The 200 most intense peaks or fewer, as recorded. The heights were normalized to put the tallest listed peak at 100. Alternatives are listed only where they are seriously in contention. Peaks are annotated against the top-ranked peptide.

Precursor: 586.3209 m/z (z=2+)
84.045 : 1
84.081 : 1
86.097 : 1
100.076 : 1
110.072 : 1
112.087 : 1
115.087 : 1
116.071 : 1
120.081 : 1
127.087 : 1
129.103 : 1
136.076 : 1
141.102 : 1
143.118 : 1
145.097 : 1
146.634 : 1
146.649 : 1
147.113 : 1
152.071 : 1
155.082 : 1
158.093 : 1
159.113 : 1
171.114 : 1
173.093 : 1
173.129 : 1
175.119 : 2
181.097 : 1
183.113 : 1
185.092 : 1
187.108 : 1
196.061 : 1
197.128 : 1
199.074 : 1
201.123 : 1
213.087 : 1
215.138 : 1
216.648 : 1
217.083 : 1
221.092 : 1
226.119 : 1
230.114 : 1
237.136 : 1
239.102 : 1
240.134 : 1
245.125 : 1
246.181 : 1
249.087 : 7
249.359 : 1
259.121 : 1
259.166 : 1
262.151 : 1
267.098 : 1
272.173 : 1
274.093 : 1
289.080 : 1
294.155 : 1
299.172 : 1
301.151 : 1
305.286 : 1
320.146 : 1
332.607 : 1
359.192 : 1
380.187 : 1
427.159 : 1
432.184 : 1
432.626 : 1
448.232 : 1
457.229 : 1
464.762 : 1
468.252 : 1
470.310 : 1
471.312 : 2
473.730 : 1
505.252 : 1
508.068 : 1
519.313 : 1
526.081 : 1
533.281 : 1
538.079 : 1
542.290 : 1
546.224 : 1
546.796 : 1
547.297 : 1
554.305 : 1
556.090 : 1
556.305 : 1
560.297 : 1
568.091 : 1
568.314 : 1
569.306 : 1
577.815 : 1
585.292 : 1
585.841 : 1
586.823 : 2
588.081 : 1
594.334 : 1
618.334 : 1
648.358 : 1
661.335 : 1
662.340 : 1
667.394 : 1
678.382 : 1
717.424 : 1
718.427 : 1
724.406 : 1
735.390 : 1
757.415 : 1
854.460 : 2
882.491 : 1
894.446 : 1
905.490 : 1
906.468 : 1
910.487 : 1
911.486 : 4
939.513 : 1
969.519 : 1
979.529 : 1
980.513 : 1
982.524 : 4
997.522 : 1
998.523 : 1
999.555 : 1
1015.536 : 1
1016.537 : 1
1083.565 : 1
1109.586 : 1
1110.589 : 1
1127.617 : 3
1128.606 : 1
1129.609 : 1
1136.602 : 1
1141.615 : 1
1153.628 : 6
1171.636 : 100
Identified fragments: 175.12 [y1 +R] | 262.15 [y2 +S] | 448.23 [y3 +W] | 505.25 [y4 +G] | 618.33 [y5 +L] | 464.76 [y8^2 +GPR] | 999.56 [y9 +A] | 173.09 [b2 +AT] | 301.15 [b4 +AG] | 554.31 [b6 +PR] | 667.39 [b7 +L] | 724.41 [b8 +G] | 910.49 [b9 +W] | 997.52 [b10 +S] | 158.09 [y1-NH3] | 245.13 [y2-NH3] | 757.42 [y6-NH3] | 854.46 [y7-NH3] | 911.49 [y8-NH3] | 982.52 [y9-NH3] | 1083.57 [y10-NH3] | 542.29 [y10-NH3^2] | 155.08 [b2-H2O] | 226.12 [b3-H2O] | 380.19 [b5-H2O] | 979.53 [b10-H2O] | 980.51 [b10-NH3] | 145.10 [a2] | 882.49 [a9] | 577.82 [prec-NH3^2] | 1171.64 [prec] | 86.10 [immonium L/I] | 112.09 [immonium R-NH3] | 998.52 [b10+i]
Best candidate: ATAGPRLGWSR, 0.60
Measured neutral mass: 1170.627 Da

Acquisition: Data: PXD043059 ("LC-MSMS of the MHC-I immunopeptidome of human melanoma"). Taxonomy: Homo sapiens. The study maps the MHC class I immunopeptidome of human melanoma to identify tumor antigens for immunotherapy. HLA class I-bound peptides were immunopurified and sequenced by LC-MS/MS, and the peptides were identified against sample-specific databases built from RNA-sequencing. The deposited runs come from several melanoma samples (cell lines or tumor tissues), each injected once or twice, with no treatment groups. There was no protease digestion in this experiment. MS instrument: orbitrap.